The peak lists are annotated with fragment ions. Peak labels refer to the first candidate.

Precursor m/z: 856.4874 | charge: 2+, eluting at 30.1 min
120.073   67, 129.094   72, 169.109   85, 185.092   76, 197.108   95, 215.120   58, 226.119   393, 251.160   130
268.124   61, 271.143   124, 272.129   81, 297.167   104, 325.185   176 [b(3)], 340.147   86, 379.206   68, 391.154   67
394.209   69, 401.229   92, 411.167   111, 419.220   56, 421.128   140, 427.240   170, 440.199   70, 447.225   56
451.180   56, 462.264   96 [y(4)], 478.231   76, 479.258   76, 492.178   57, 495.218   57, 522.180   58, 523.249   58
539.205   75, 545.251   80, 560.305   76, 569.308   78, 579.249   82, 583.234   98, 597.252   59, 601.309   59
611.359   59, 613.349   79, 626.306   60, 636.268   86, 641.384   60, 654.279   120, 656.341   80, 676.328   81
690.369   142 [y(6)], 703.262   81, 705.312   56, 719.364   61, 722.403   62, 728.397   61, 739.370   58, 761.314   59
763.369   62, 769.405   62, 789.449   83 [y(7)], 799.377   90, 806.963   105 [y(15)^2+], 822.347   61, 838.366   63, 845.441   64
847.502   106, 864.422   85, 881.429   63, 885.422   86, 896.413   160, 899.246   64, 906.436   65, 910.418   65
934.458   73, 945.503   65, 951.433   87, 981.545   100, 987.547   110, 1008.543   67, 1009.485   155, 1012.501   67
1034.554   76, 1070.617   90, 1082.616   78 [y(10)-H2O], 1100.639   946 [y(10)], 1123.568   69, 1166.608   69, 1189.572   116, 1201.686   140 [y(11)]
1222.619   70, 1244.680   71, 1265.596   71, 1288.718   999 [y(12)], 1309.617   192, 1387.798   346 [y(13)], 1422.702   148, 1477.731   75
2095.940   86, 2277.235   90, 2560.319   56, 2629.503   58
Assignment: VPQVSTPTLVEVSRSL [0.99]
Elemental formula: C75H130N20O25 | Monoisotopic mass: 1710.9516 Da | Intensity explained: 29% | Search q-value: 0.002 | Protein: Albumin (ALB, P02769) | Residues: 438-453

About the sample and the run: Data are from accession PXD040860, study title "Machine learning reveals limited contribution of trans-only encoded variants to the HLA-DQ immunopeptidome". This one is from Homo sapiens. Experimental condition: run type: fraction series; strain: IHW09013; material: HLA-homozygous B lymphoblastoid cells; medium: RPMI with 15% fetal bovine serum and sodium pyruvate; extract: HLA-DQ-bound peptides (SPVL3 antibody affinity eluate); fraction: RP-HPLC fraction 23. The samples were not digested with a protease. Instrument for these spectra: TripleTOF 5600.